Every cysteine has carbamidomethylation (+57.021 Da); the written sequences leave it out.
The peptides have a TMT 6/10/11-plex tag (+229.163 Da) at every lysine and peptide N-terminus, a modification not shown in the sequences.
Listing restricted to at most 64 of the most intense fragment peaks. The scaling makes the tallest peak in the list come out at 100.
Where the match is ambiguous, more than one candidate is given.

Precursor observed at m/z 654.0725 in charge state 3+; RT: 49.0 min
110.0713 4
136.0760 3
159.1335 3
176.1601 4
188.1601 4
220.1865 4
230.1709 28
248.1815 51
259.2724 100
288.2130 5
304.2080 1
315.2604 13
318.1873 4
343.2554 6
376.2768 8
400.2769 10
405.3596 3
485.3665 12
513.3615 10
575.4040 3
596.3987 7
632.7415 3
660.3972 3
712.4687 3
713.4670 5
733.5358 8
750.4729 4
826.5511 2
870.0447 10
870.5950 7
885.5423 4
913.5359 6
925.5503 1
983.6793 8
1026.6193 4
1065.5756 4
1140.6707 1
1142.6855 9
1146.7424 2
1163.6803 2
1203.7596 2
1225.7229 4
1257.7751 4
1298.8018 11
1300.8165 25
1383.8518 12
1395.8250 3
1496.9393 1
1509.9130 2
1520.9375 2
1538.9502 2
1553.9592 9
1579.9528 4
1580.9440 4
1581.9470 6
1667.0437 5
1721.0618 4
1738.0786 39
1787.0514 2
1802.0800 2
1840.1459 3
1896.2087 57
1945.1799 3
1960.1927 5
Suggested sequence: IGIM[+15.9949]PGYIHKK (99%)
Modifications: oxidation on M4; Calculated monoisotopic mass: 1959.1948 Da; Error: +0.4 ppm; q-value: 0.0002; Observed mass: 1959.196 Da
Peak identities: 110.0713 H immonium, 136.0760 Y immonium, 230.1709 tag ion, 315.2604 a1, 343.2554 b1, 376.2768 y1, 400.2769 b2, 485.3665 a3, 513.3615 b3, 596.3987 b4-CH4SO, 632.7415 precursor-CH4SO 3+, 660.3972 b4, 733.5358 y2, 750.4729 b6-CH4SO, 870.5950 y3, 913.5359 b7-CH4SO, 925.5503 internal-PGYIHK, 983.6793 y4, 1026.6193 b8-CH4SO, 1146.7424 y5, 1163.6803 b9-CH4SO, 1203.7596 y6, 1300.8165 y7, 1383.8518 y8-CH4SO, 1496.9393 y9-CH4SO, 1520.9375 b10-CH4SO, 1553.9592 y10-CH4SO

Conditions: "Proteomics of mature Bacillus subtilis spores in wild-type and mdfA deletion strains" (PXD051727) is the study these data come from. Sampled organism(s): Bacillus subtilis PY79. Sample details: strain: PY79; material: mature spores; extract: high pH reversed-phase peptide fraction; fraction: 8. Enzyme: trypsin. MS used: Orbitrap Fusion.